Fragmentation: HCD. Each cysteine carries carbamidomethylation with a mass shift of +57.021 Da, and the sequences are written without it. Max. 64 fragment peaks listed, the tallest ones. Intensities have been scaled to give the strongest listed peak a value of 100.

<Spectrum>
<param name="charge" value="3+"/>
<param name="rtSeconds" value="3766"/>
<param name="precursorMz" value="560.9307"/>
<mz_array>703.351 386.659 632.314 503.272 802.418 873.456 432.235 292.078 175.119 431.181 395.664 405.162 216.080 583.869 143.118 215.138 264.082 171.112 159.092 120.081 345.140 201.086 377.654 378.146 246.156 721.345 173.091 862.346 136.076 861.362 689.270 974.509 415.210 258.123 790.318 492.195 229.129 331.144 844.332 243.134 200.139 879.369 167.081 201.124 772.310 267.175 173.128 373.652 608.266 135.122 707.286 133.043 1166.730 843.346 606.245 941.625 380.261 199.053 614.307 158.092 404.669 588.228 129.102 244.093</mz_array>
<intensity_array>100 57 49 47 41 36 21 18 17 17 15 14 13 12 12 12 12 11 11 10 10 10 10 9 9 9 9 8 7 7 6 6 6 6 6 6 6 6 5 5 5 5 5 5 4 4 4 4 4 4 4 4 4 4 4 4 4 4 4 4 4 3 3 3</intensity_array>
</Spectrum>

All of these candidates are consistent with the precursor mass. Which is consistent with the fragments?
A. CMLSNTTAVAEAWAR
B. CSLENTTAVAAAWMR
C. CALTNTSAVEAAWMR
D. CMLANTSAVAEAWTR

Answer A: CMLSNTTAVAEAWAR. b and y ions matched in the spectrum: 14 for A, 1 for B, 1 for C and 3 for D.

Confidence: near certain, 99%
Peak identities:
a1: 133.043
internal AV-CO: 143.118
y1-NH3: 158.092
imm W: 159.092
internal AV: 171.112
internal TA: 173.091
internal LS-CO: 173.128
y1: 175.119
internal AE: 201.086
internal LS: 201.124
y2-NH3: 229.129
y2: 246.156
internal AW: 258.123
a2: 264.082
b2: 292.078
b3: 405.162
y3-NH3: 415.210
y3: 432.235
b4: 492.195
y4: 503.272
b5-H2O: 588.228
y5-H2O: 614.307
y5: 632.314
b6-H2O: 689.270
y6: 703.351
b6: 707.286
b7-H2O: 790.318
y7: 802.418
b8-H2O: 861.362
b8-NH3: 862.346
y8: 873.456
b8: 879.369
y9: 974.509